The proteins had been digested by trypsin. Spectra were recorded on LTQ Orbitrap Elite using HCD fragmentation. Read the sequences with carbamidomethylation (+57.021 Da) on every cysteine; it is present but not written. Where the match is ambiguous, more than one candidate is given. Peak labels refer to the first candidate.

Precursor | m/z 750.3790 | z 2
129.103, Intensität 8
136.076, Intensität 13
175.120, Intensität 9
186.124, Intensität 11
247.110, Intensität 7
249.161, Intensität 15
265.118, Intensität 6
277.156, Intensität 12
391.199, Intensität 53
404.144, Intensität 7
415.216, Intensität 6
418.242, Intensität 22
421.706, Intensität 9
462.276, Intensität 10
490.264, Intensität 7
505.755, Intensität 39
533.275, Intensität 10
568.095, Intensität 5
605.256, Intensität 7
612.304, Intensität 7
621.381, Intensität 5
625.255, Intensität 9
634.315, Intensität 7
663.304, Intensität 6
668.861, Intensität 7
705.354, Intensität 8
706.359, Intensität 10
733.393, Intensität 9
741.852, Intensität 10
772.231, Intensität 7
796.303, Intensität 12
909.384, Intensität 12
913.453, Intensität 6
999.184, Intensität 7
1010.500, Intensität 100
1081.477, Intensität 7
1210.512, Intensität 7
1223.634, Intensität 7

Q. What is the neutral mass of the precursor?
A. 1498.743 Da, from (m/z − 1.00728) × 2.

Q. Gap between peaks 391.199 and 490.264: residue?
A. Here the gap is 99.065, a match for valine (V) with its residue mass of 99.068.

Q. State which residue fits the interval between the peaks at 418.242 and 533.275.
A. Observed 115.033, residue mass 115.027, matched to asparagine (N) with deamidation.

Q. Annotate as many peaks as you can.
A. 175.12: y1 +R | 418.24: y4 +GSV | 533.28: y5 +N[Deamidated] | 634.32: y6 +T | 705.35: y7 +A | 421.71: y8^2 +H | 913.45: y9 +A | 1010.50: y10 +P | 505.76: y10^2 | 1223.63: y12 +NV | 612.30: y12^2 | 668.86: y13^2 +L | 277.16: b2 +YL | 391.20: b3 +N | 490.26: b4 +V | 249.16: a2 | 462.28: a4 | 136.08: immonium Y

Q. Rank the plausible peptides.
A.
- YLNVPAHATN[Deamidated]GSVR, confident